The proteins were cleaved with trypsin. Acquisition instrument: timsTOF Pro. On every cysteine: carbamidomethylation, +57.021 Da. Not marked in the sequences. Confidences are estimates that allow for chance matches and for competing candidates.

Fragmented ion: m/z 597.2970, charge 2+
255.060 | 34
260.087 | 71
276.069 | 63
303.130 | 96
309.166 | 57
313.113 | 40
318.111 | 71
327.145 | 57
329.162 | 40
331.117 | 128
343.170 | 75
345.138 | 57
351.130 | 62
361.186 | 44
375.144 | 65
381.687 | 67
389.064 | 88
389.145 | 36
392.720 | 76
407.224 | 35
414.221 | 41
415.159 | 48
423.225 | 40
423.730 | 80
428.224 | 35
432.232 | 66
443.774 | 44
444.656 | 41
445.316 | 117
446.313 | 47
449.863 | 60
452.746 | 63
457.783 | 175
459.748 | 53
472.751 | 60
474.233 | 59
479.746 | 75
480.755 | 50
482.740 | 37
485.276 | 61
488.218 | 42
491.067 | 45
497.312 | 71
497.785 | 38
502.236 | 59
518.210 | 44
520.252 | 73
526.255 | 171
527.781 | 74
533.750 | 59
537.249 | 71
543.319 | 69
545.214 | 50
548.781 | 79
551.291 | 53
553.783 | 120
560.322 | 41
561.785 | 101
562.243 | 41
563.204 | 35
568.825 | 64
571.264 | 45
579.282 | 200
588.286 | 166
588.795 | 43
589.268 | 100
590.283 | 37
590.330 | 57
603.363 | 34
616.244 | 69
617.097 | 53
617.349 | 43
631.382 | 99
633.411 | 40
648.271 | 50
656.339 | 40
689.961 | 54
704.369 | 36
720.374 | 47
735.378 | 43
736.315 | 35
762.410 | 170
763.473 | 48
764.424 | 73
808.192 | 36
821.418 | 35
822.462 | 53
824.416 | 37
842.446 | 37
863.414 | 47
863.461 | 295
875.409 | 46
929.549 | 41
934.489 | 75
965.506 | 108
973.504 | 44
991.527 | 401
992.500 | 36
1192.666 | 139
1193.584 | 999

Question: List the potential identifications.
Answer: SDGATMADVAKK (very high, 99%)

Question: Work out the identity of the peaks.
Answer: 1193.584: p, 991.527: y10, 863.461: y8, 762.410: y7, 588.286: p-H2O++, 331.117: b4, 553.783: y11++, 445.316: y4, 631.382: y6, 303.130: a4, 423.730: y8-NH3++, 934.489: y9, 260.087: b3, 318.111: int MAD, 543.319: y5-NH3, 616.244: b7-H2O, 432.232: y8++, 345.138: int DGAT, 973.504: y10-H2O, 313.113: b4-H2O, 423.225: y8-H2O++, 563.204: b6

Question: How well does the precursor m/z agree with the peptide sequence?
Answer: Calc. m/z 597.2952, error +3.1 ppm.

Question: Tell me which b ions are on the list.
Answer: b3, b4 and b6.

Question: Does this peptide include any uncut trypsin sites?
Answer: The count is 1, after K11.